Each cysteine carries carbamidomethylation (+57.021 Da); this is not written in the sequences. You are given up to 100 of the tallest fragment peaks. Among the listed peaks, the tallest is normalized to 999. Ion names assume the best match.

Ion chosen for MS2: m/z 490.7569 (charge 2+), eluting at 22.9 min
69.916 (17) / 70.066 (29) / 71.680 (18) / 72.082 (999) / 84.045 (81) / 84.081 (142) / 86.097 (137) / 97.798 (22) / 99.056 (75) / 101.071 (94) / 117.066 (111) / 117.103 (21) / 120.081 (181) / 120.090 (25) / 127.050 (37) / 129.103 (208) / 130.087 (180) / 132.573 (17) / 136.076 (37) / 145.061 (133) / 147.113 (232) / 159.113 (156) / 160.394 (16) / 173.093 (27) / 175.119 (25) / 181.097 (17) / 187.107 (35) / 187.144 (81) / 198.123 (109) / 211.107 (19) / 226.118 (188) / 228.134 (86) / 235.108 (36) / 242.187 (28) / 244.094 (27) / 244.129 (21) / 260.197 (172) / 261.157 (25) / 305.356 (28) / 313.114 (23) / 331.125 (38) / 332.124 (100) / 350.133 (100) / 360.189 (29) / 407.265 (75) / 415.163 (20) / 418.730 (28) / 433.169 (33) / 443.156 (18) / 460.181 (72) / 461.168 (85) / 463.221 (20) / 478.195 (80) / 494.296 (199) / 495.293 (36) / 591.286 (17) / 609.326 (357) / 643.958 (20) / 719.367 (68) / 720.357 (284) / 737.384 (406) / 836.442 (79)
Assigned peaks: 72.082: Imm-V | 84.045: Imm-Q-NH3 | 84.081: Imm-K-NH3 | 86.097: Imm-L/I | 101.071: Imm-Q | 117.066: a2 | 120.081: Imm-F | 127.050: b2-H2O | 129.103: y1-H2O | 130.087: y1-NH3 | 145.061: b2 | 147.113: y1 | 159.113: int(SV-CO) | 187.107: int(SV) | 226.118: b3-H2O | 228.134: int(VQ) | 235.108: int(SF) | 242.187: y2-H2O | 244.094: int(QD) | 244.129: b3 | 260.197: y2 | 313.114: int(QDS-H2O) | 331.125: int(QDS) | 332.124: int(DSF-H2O) | 350.133: int(DSF) | 360.189: y6-H2O 2+ | 407.265: y3 | 418.730: y7 2+ | 463.221: int(DSFI) | 478.195: int(QDSF) | 494.296: y4 | 609.326: y5 | 719.367: y6-H2O | 720.357: y6-NH3 | 737.384: y6 | 836.442: y7
Candidates:
1) GSVQDSFIK (prob. 99%)
PTMs: none; Elemental formula: C43H69N11O15; Calculated mass: 979.4975 Da; Cleavages seen: 7 of 8; Protein match: Superoxide dismutase [Cu-Zn] (BJF96_g5257, A0A2J8E0L2)

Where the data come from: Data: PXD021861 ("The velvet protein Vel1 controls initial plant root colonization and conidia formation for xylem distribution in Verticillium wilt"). The specimen is from Verticillium dahliae JR2. The sample: strain: JR2; material: vegetative mycelium; medium: potato dextrose medium; time: 72 h growth; extract: GFP-Trap affinity pull-down eluate. The digestion used trypsin. MS2 spectra: HCD, acquired on Q Exactive HF.